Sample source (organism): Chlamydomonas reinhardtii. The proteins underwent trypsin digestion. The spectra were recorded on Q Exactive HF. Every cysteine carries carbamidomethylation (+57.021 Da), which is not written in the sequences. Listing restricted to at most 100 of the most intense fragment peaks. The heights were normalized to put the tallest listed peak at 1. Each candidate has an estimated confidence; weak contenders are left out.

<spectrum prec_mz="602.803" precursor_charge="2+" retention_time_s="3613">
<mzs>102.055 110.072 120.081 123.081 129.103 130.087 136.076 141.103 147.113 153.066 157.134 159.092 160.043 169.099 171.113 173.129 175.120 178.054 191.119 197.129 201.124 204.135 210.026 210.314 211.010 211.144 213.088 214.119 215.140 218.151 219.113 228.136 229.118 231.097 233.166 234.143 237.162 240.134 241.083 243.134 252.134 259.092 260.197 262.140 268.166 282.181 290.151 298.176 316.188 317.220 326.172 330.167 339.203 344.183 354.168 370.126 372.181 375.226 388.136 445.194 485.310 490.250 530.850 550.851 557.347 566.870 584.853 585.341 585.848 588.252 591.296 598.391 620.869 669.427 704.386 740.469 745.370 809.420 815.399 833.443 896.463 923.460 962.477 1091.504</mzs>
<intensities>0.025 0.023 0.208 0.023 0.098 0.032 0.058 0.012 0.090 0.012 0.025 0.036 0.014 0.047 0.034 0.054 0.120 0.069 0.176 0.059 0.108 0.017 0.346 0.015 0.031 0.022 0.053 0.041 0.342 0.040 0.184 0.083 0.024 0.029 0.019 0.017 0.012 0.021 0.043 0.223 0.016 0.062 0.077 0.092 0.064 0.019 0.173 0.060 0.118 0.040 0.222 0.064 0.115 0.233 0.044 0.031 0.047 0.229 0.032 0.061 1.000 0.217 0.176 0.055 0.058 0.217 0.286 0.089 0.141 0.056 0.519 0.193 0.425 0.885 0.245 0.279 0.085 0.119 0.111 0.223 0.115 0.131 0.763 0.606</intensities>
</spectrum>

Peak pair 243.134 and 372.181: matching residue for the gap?
The difference is 129.047, which corresponds to glutamate (E), residue mass 129.043.

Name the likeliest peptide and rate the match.
IEEELTDLDK
Estimated probability: 99%

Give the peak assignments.
Imm-E (102.06) | y1-H2O (129.10) | y1-NH3 (130.09) | y1 (147.11) | a2 (215.14) | b2 (243.13) | y2 (262.14) | int LTD (330.17) | a3 (344.18) | b3-H2O (354.17) | int EEE-H2O (370.13) | b3 (372.18) | y3 (375.23) | int EEE (388.14) | int TDLD (445.19) | y4 (490.25) | y5 (591.30) | y6 (704.39) | y8 (962.48) | y9 (1091.50)

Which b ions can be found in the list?
b2 and b3.

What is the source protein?
Calcium uniporter protein C-terminal domain-containing protein (CHLRE_17g729200v5, A0A2K3CQU7), residues 121 to 130.